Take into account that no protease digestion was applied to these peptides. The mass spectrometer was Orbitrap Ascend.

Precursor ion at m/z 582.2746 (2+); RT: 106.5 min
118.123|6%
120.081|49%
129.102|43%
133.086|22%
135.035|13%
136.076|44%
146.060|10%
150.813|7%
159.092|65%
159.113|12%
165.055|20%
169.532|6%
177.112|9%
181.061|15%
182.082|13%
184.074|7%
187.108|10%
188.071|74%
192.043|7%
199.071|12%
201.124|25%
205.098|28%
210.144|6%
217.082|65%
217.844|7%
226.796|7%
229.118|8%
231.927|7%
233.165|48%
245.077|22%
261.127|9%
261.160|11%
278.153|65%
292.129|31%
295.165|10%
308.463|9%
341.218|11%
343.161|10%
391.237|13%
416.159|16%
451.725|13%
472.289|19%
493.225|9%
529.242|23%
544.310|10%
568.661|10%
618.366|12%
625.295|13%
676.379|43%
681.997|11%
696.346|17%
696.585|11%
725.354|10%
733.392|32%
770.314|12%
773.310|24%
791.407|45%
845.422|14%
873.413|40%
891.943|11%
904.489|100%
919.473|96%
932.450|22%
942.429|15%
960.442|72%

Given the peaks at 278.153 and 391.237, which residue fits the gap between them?
The observed gap, 113.084, agrees with the residue mass of leucine or isoleucine (L/I), 113.084.

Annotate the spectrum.
y2 278.153
y3 391.237
y5 618.366
y6 733.392
y7 919.473
b2 245.077
b6 773.310
y2-NH3 261.127
y7-NH3++ 451.725
a2 217.082
int NLI 341.218
int DNL 343.161
int WDN 416.159
int WDNL 529.242
imm(W) 159.092

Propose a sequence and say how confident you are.
DEWDNLIKM
Confidence in the match: near certain, 99%
Competing matches: none in contention

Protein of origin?
Tumor necrosis factor alpha-induced protein 3 (TNFAIP3, P21580), residues 166 to 174.